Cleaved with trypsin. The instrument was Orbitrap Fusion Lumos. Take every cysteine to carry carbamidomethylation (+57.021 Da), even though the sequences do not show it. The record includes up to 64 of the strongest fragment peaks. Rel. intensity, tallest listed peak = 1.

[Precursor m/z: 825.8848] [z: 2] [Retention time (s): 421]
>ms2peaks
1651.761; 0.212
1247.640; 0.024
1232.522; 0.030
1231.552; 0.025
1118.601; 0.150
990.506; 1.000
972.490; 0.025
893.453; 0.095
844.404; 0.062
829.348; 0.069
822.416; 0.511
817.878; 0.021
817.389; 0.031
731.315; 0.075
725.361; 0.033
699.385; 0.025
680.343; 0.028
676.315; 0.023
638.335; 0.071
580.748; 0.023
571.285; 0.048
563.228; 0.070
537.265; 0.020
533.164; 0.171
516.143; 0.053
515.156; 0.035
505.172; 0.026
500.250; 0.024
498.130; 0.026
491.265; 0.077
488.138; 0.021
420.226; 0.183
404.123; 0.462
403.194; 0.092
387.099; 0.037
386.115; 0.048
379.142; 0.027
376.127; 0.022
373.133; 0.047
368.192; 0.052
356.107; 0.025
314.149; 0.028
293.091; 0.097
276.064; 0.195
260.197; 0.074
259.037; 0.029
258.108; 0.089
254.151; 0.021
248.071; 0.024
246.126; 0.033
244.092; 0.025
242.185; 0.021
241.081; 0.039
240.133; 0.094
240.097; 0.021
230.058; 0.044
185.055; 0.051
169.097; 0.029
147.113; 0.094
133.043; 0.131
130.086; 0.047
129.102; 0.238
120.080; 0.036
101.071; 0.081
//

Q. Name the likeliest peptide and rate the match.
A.
1. CDQEKPAPSFACLK 0.99

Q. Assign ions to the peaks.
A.
ion	m/z
Imm-Q	101.071
Imm-F	120.080
y1-H2O	129.102
y1-NH3	130.086
a1	133.043
y1	147.113
internal PA	169.097
internal QE-H2O	240.097
y2-H2O	242.185
internal DQ	244.092
a2	248.071
internal QE	258.108
y2	260.197
b2	276.064
internal DQE	373.133
a3	376.127
internal FAC	379.142
b3-H2O	386.115
b3-NH3	387.099
internal APSF	403.194
b3	404.123
y3	420.226
y4	491.265
internal PAPSF	500.250
a4	505.172
b4-H2O	515.156
b4-NH3	516.143
b4	533.164
internal PSFAC	563.228
internal PAPSFA	571.285
y5	638.335
internal PSFACL	676.315
y6	725.361
y7	822.416
b7	829.348
y8	893.453
y9-H2O	972.490
y9	990.506
y10	1118.601
y11	1247.640

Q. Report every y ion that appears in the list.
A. y1, y2, y3, y4, y5, y6, y7, y8, y9, y10 and y11.

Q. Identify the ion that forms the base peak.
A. m/z 990.506 is identified as y9, representing the last 9 residues (PAPSFACLK), charge 1+.